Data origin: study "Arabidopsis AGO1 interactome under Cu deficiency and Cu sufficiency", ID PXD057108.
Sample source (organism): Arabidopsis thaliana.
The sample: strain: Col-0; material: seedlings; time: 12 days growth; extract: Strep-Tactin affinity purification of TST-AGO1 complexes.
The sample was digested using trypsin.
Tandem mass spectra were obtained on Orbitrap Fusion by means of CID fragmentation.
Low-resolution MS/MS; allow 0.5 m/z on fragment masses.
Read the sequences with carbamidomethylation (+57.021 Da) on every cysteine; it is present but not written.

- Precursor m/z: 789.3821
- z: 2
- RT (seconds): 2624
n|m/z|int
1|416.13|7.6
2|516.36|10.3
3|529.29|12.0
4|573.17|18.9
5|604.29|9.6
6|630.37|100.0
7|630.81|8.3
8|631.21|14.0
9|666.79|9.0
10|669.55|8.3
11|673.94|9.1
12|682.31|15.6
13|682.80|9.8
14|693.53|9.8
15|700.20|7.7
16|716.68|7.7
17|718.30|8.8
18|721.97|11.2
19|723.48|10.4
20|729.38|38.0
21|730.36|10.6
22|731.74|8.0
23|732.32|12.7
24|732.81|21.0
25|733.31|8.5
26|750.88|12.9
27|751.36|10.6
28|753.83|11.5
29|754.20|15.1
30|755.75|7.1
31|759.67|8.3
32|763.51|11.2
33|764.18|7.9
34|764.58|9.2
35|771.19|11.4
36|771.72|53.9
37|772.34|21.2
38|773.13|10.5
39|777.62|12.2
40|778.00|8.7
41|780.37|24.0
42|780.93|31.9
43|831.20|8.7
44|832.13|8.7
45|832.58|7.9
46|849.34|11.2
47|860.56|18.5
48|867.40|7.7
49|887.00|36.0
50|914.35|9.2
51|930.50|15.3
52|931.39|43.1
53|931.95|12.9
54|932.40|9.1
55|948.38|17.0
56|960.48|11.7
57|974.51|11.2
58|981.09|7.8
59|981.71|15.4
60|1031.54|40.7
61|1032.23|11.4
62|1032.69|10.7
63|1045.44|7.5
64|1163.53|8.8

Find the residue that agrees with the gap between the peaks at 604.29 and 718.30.
Observed difference: 114.01. Matching residue: asparagine (N). Residue mass: 114.04.

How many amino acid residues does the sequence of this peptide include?
Its length is 16 residues.

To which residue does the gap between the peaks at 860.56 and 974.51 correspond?
Gap 113.95: asparagine (N), residue mass 114.04.

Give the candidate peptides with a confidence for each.
1. ITNSMGNMVGGGNLGR [almost certain]

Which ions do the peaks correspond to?
b4	416.13
y5 or y11^2	516.36
b5-H2O	529.29
y6	573.17
b6	604.29
y7	630.37
y14^2	682.31
b7-H2O	700.20
b7	718.30
y8	729.38
y8 isotope	730.36
y15^2	732.81
prec-H2O^2	780.37
b8	849.34
y9	860.56
b9-H2O	930.50
b9-NH3	931.39
b9	948.38
y10	974.51
y11	1031.54
b11-NH3	1045.44

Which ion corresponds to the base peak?
The peak at m/z 630.37 belongs to y7, i.e. the last 7 residues (GGGNLGR), charge 1+.

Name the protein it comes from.
Probable NOT transcription complex subunit VIP2 (VIP2, Q9FPW4), residues 169 to 184; number of other genes with the same peptide: 1.

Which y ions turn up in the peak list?
y6, y7, y8, y9, y10, y11, y14 and y15.

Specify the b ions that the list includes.
b4, b6, b7, b8 and b9.